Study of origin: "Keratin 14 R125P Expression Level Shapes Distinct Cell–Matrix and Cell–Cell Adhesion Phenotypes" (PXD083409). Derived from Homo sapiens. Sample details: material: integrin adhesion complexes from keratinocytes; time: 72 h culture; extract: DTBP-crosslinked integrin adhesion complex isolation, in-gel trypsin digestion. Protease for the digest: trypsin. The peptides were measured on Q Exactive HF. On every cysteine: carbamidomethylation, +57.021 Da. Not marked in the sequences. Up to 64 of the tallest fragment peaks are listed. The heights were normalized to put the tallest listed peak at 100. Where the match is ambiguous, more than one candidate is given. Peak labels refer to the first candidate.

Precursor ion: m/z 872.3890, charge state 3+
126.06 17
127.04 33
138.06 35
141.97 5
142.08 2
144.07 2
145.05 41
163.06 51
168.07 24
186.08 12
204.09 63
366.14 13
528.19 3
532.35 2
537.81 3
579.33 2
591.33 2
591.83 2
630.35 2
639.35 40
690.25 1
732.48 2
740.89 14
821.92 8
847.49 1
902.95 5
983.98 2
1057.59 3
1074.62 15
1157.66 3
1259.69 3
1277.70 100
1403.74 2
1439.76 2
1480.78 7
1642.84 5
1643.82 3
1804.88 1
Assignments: y5 532.35 | y8 +DTV 847.49 | HexNAc fragment oxonium 138.06 | HexNAc fragment oxonium 144.07 | HexNAc-2H2O oxonium 168.07 | HexNAc-H2O oxonium 186.08 | HexNAc oxonium 204.09 | HexHexNAc oxonium 366.14 | Hex2HexNAc oxonium 528.19 | Y0^2 537.81 | Y1^2 639.35 | Y2^2 740.89 | Y3^2 821.92 | Y4^2 902.95 | Y5^2 983.98 | Y0 1074.62 | Y1 1277.70 | Y2 1480.78 | Y3 1642.84 | Y4 1804.88
Rank 1: LN[Glycan:HexNAc2Hex7]DTVGVTKK (prob. 90%)
PTMs: an N-glycan of composition HexNAc2Hex7 on N2 | Elemental formula: C104H179N15O61 | Calculated monoisotopic mass: 2614.1366 Da | Bond coverage: 2 of 9 | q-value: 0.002 | Protein: Laminin subunit alpha-3 (LAMA3, Q16787) | Location: 2750-2759